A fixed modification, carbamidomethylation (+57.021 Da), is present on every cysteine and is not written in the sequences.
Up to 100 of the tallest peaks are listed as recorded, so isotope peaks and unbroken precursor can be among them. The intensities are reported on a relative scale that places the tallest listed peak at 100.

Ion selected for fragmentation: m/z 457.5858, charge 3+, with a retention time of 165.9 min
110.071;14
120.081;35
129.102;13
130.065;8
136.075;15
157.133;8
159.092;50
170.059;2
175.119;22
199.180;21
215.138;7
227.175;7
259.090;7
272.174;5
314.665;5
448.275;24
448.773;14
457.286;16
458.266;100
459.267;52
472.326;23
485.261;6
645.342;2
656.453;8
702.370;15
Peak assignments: y1 +R = 175.119, y5 = 645.342, y6 +G = 702.370, b2 +LI = 227.175, b4 +EE = 485.261, y5-17^2 = 314.665, a2 = 199.180, imm(W) = 159.092
Interpretation: LIEEIAGWGQVR
Confidence in the match: fairly confident
Modified residues: none
Calculated mass: 1369.7354 Da
Precursor mass error: +0.1 ppm
Explained intensity: 27%
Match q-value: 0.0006
Species: Pseudomonas putida
Measured neutral mass: 1369.736 Da
Order not fixed by the main ion series: I5-A6, W8-V11

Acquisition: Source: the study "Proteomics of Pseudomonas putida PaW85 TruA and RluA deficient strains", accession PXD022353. In terms of species, the sample is from Pseudomonas putida KT2440. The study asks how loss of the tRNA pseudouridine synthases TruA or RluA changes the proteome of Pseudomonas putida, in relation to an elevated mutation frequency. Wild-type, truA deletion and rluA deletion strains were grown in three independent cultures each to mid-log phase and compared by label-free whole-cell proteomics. Conditions of this sample: strain: PaW85 (KT2440 isogenic); material: whole cells; genotype: truA deletion; medium: M9 glucose + casamino acids; time: mid-log phase. Cleaved with trypsin. The data come from LTQ Orbitrap XL.